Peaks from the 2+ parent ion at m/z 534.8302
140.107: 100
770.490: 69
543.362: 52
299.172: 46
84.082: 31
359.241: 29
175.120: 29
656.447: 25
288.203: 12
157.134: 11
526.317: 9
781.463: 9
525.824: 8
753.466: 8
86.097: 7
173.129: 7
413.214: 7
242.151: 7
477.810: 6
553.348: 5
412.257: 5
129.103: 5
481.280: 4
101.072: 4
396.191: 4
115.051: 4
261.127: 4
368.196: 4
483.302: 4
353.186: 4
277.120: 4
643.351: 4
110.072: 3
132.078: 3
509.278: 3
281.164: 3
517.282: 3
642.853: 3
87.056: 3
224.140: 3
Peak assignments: 175.120 is y1, 288.203 is y2, 359.241 is y3, 543.362 is y4, 656.447 is y5, 770.490 is y6, 477.810 is y7++, 115.051 is b2, 299.172 is b3, 413.214 is b4, 781.463 is b7, 753.466 is y6-NH3, 281.164 is b3-H2O, 396.191 is b4-NH3, 509.278 is b5-NH3, 87.056 is a2, 525.824 is precursor-H2O++, 526.317 is precursor-NH3++, 242.151 is internal GK[Propionyl], 412.257 is internal K[Propionyl]NI, 86.097 is Imm-L/I
Peptide: GGK[Propionyl]NIK[Propionyl]ALR (90%)
Modified residues: propionylation on K3 and propionylation on K6
Calculated mass: 1067.6451 Da
Error: +0.7 ppm

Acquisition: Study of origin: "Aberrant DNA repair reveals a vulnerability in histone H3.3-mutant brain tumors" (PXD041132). Organism(s): Homo sapiens. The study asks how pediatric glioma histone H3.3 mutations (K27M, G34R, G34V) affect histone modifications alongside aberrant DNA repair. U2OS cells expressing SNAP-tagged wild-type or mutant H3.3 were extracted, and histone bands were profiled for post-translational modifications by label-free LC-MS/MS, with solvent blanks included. Sample conditions: strain: U2OS; material: cells (histone gel bands from total extract). The digesting enzyme was trypsin. Measured on Q Exactive HF (HCD).